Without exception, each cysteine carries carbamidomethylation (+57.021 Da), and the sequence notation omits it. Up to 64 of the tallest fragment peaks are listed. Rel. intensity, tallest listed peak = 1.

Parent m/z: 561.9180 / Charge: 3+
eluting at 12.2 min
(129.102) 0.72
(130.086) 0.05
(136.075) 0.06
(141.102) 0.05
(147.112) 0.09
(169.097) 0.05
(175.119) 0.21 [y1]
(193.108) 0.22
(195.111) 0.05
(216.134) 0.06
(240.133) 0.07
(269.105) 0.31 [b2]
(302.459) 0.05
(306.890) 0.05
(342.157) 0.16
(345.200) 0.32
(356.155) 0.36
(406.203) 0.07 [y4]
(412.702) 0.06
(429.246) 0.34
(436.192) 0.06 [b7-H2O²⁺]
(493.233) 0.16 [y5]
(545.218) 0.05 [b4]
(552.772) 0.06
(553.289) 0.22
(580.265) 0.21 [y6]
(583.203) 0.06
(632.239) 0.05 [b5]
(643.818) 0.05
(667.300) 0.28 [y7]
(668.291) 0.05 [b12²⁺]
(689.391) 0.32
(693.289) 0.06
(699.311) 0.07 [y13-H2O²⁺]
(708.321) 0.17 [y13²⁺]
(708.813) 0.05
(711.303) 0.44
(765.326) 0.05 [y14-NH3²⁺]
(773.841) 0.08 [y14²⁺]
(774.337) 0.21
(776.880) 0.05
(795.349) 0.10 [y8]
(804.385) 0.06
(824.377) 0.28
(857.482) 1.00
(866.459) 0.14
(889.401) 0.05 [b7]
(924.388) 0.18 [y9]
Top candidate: HMEFSKEQSSSGSSR (0.99)
Formula: C67H106N22O27S
Calculated monoisotopic mass: 1682.7318 Da
Precursor error: +0.2 ppm
Bond coverage: 12 of 14
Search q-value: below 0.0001
Observed mass: 1682.732 Da

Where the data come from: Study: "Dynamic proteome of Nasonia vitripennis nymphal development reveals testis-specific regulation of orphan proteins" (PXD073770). Origin (species): Nasonia vitripennis. The enzyme used for digestion was trypsin. Instrument | Q Exactive HF.